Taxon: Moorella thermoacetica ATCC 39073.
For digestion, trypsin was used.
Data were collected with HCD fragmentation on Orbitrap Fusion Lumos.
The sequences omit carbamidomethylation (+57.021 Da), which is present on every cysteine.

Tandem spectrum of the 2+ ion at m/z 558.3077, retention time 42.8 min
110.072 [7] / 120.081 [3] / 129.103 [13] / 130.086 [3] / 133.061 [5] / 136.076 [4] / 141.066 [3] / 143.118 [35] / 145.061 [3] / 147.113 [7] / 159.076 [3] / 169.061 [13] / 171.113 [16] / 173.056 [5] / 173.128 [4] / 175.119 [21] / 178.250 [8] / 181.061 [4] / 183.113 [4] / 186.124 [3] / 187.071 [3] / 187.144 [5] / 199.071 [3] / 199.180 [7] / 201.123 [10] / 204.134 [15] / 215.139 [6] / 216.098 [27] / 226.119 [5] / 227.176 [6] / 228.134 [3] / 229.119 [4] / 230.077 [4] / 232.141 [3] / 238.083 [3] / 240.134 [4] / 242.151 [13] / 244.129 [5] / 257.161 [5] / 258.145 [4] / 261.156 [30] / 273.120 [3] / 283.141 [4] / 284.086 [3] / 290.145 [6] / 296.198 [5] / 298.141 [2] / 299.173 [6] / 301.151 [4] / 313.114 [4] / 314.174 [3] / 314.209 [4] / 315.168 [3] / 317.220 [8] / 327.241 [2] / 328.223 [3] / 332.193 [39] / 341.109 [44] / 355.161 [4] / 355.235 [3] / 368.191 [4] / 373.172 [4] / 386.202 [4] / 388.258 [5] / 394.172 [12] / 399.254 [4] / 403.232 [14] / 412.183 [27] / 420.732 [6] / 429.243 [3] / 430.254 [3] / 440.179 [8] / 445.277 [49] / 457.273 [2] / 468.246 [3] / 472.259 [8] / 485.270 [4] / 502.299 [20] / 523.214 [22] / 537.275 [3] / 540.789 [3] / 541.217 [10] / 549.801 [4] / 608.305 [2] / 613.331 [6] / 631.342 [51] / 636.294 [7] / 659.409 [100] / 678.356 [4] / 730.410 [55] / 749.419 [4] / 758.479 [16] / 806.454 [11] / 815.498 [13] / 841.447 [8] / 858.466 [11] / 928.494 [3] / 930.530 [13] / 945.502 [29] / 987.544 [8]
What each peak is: 730.41 is y6 | 631.34 is y5 | 143.12 is a2 | 945.50 is y8 | 175.12 is y1 | 502.30 is y4 | 171.11 is b2 | 403.23 is y3 | 858.47 is y7 | 841.45 is y7-NH3 | 290.15 is y2 | 420.73 is y7-H2O(2+) | 613.33 is y5-H2O | 240.13 is b3-H2O | 368.19 is b4-H2O | 386.20 is b4 | 485.27 is b5 | 258.15 is b3 | 273.12 is y2-NH3 | 315.17 is internal SQV | 468.25 is b5-NH3
Candidate peptides:
- GLSQVEVIDR (prob. 0.99)
PTMs: none; Formula: C47H82N14O17; Monoisotopic mass: 1114.5982 Da; Mass error: +2.3 ppm; Backbone bonds with an ion: 8 of 9; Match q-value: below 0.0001; Precursor neutral mass: 1114.601 Da; Residues the ladder does not order: G1-L2
Likely interfering peptide: EGDGVTILAGGK, 2+, precursor 558.80. Ions: 147.11 is y1 | 187.07 is b2 | 204.13 is y2 | 261.16 is y3 | 332.19 is y4 | 445.28 is y5 | 659.41 is y7 | 758.48 is y8 | 815.50 is y9 | 930.53 is y10 | 987.54 is y11